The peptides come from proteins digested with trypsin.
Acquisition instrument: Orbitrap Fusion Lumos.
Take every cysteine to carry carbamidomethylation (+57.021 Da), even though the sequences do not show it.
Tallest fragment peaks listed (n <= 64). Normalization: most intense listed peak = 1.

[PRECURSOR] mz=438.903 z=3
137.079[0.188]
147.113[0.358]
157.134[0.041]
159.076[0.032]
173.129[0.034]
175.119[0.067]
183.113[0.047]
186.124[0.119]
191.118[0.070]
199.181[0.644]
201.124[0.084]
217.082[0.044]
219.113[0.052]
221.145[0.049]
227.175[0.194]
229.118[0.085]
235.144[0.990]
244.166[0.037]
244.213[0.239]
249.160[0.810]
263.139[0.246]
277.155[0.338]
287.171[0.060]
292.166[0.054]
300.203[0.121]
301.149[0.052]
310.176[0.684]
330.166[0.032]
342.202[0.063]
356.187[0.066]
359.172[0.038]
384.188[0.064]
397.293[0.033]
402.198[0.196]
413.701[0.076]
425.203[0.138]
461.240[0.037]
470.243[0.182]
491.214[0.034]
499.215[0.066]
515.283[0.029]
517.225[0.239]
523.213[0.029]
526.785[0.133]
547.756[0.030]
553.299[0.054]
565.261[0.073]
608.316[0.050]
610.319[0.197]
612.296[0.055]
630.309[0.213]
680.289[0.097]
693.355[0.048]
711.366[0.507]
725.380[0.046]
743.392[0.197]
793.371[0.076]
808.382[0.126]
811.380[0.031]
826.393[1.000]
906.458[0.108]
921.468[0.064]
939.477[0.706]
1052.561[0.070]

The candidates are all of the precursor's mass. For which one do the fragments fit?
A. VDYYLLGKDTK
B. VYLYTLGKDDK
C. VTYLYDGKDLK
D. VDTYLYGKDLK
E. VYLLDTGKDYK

VYLLDTGKDYK, listed as E. Series b and y, matched ions: 2 for A, 7 for B, 3 for C, 2 for D and 16 for E.

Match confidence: very high
Peak labels: 147.113: y1; 159.076: int(TG); 186.124: int(GK); 199.181: int(LL-CO); 201.124: int(LD-CO); 217.082: int(DT); 227.175: int(LL); 229.118: int(LD); 235.144: a2; 263.139: b2; 277.155: y4^2; 287.171: int(TGK); 292.166: y2-H2O; 301.149: int(GKD); 310.176: y2; 330.166: int(LDT); 342.202: int(LLD); 356.187: y6^2; 402.198: int(DTGK); 413.701: y7^2; 425.203: y3; 461.240: y8-H2O^2; 470.243: y8^2; 526.785: y9^2; 553.299: y4; 608.316: y10^2; 610.319: y5; 693.355: y6-H2O; 711.366: y6; 808.382: y7-H2O; 826.393: y7; 921.468: y8-H2O; 939.477: y8; 1052.561: y9